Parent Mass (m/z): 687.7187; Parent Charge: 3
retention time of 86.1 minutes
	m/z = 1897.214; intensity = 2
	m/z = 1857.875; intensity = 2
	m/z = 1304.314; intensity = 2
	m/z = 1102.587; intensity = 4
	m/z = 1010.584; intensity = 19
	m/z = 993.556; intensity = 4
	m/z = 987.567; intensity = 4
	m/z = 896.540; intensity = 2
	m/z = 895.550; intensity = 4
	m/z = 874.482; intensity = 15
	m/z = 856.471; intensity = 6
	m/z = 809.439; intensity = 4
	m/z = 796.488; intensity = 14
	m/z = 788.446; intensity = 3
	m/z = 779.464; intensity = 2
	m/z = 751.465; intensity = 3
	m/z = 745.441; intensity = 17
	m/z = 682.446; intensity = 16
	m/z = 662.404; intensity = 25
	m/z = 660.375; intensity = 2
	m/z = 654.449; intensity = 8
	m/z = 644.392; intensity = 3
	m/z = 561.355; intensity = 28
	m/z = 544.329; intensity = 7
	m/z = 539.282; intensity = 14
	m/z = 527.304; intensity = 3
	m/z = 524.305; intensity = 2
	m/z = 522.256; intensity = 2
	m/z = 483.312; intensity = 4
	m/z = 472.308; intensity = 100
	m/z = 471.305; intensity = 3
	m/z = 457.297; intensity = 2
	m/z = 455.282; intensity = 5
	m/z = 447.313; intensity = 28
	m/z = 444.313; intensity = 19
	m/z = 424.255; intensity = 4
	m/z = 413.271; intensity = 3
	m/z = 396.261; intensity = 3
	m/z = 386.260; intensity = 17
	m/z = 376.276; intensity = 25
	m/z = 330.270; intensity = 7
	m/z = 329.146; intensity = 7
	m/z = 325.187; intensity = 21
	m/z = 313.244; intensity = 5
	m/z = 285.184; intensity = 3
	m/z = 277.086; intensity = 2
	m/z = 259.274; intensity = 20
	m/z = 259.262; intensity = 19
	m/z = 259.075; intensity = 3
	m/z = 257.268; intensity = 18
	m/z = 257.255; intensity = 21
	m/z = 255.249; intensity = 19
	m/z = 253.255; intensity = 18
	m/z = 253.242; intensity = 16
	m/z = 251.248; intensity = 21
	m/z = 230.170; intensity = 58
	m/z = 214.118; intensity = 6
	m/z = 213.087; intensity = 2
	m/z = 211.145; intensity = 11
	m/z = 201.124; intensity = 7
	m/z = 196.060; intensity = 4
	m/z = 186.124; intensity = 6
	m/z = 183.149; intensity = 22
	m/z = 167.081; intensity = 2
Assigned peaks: 472.31 (b2), 230.17 (cleaved tag), 447.31 (y2), 561.36 (y3), 662.40 (y4), 376.28 (y1), 183.15 (internal PI-CO), 325.19 (internal PIN), 444.31 (a2), 1010.58 (b7), 745.44 (y5-CH4SO), 682.45 (b4), 874.48 (y6-CH4SO), 539.28 (internal PINVD), 796.49 (b5), 211.15 (internal PI), 654.45 (a4), 329.15 (internal NVD), 544.33 (y3-NH3), 186.12 (internal NV-CO), 214.12 (internal NV), 455.28 (b2-NH3), 993.56 (b7-NH3), 809.44 (y5), 987.57 (y7-CH4SO), 424.26 (internal PINV), 895.55 (b6), 259.08 (internal EM[Oxidation]-H2O), 285.18 (b3++), 644.39 (y4-H2O), 779.46 (b5-NH3), 277.09 (internal EM[Oxidation])
Peptide: NK[TMT6plex]PINVDIEM[Oxidation]TNAK[TMT6plex] 99%
PTMs: a TMT 6/10/11-plex tag on K2, oxidation on M10 and a TMT 6/10/11-plex tag on K14 | Calculated mass: 2060.1342 Da | Precursor mass error: +0.0 ppm | Intensity explained: 67% | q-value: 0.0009 | Source protein: Vitellinogen open beta-sheet domain-containing protein (MGAL_10B011716, A0A8B6HL13) | Position in protein: 1467-1480 | Precursor neutral mass: 2060.134 Da

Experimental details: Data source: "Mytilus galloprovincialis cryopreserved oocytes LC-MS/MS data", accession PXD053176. Source organism: Mytilus galloprovincialis. The sample: material: oocytes; multiplexed conditions: seawater control, DMSO 1.5 M, ethylene glycol 1.5 M, each cryoprotectant with flash freezing or monitored slow freezing; fraction: 4. enzyme=trypsin. The instrument used was LTQ Orbitrap Elite.